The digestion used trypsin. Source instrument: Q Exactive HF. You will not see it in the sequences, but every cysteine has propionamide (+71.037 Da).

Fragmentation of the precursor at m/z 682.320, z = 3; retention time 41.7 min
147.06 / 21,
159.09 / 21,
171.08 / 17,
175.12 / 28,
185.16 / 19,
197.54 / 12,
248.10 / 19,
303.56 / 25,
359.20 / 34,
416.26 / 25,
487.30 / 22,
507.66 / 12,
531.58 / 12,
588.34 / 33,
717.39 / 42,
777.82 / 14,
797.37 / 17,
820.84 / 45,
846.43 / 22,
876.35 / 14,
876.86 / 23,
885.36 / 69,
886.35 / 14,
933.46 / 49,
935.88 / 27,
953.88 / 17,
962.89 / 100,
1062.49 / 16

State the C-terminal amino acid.
Arginine, symbol R.

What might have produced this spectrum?
  ESHKDLSWESEETAAAVR (0.90)

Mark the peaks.
y1	175.12
y4	416.26
y5	487.30
y6	588.34
y7	717.39
y7^2	359.20
y8	846.43
y9	933.46
y10	1062.49
b7	797.37
imm W	159.09